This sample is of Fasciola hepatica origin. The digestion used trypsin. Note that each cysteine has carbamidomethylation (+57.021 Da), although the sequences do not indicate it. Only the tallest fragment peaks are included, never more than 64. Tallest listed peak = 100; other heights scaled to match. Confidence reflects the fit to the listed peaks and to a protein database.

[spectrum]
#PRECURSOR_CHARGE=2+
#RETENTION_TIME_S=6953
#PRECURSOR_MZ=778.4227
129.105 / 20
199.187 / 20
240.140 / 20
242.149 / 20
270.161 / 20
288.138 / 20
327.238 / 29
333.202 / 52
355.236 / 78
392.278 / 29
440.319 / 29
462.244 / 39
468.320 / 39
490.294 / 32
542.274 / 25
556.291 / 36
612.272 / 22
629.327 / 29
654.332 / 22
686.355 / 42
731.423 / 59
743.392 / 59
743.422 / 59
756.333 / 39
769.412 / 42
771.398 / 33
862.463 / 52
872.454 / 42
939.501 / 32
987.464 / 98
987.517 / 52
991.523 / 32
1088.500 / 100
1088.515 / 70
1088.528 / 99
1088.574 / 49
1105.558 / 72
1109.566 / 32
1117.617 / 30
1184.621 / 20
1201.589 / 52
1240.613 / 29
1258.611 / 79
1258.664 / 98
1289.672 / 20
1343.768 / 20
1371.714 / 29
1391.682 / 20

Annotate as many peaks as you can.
{"242.149": "internal-ALG", "327.238": "a4+", "355.236": "b4+", "462.244": "y3+", "468.320": "b5+", "629.327": "y5-NH3+", "686.355": "y12++", "743.422": "y6+", "769.412": "precursor-H2O++", "872.454": "y7+", "987.464": "y8+", "1088.528": "y9+", "1201.589": "y10+", "1240.613": "y11-H2O+", "1258.611": "y11+", "1371.714": "y12+"}

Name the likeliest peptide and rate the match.
1. LALGLTDEPLAEWK | very high, 99%